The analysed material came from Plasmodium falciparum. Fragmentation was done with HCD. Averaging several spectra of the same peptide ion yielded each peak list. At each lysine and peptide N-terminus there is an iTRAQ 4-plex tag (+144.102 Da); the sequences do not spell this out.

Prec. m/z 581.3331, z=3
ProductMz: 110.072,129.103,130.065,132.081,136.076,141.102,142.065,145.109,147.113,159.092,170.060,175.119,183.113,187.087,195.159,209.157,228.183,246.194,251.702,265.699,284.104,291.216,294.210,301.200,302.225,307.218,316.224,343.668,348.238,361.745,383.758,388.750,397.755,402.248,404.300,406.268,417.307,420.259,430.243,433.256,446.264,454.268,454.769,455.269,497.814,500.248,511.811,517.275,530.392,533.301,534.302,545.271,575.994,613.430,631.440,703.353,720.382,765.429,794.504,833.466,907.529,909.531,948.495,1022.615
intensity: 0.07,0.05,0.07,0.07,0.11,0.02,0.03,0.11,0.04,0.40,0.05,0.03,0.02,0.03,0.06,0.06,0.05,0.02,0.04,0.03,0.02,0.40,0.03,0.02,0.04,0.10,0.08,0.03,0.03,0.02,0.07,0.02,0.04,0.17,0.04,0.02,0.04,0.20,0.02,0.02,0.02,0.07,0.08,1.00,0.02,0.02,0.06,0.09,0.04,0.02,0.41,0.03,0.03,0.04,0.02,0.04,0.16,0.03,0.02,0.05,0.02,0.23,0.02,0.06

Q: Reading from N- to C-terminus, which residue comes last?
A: Lysine, symbol K.

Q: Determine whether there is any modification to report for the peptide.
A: Modifications to report: none.

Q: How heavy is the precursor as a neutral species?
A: Result 1740.977 Da; calc: (m/z − 1.00728) × 3.

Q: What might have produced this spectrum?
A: KITYDLWNEK 99%

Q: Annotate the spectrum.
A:
136.076  imm(Y)
145.109  intact tag
159.092  imm(W)
209.157  b1++
265.699  b2++
291.216  y1
307.218  b3-H2O++
316.224  b3++
388.750  b4-H2O++
397.755  b4++
402.248  y2-H2O
417.307  b1
420.259  y2
446.264  b5-H2O++
455.269  b5++
511.811  b6++
517.275  y3-NH3
530.392  b2
534.302  y3
613.430  b3-H2O
631.440  b3
703.353  y4-NH3
720.382  y4
794.504  b4
833.466  y5
909.531  b5
948.495  y6
1022.615  b6

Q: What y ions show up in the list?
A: y1, y2, y3, y4, y5 and y6.